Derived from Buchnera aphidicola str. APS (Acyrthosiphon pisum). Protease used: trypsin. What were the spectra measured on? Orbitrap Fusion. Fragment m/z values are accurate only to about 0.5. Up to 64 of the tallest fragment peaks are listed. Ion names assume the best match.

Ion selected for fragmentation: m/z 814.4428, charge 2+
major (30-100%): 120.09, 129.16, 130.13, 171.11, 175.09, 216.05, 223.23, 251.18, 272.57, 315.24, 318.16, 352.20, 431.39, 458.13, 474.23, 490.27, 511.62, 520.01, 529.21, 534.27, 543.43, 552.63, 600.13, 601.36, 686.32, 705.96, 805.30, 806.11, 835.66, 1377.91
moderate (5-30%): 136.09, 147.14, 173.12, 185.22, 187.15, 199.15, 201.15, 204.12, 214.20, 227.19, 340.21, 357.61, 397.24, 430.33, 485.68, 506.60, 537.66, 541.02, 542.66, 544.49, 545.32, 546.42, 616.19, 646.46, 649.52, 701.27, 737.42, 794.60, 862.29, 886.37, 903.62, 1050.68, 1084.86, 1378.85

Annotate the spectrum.
| m/z | ion |
|---|---|
| 223.23 | a2 |
| 129.16 | y1-H2O |
| 251.18 | b2 |
| 805.30 | prec-H2O²⁺ |
| 318.16 | y3 |
| 120.09 | imm(F) |
| 352.20 | b3 |
| 431.39 | y4 |
| 1377.91 | y12 |
| 187.15 | y2-NH3 |
| 204.12 | y2 |
| 147.14 | y1 |
| 1378.85 | y12 isotope |
| 886.37 | y8 |

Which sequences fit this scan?
HITFDKDNIIINGK
ID confidence: firm, 99%

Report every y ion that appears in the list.
y1, y2, y3, y4, y8 and y12.

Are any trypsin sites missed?
Missed cleavages: 1; C-terminal to K6.

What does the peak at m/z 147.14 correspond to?
The ion observed at m/z 147.14 is y1. It represents the last residue (K), charge 1+.

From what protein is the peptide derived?
Glyceraldehyde-3-phosphate dehydrogenase (gapA, P57384), residues 57 to 70.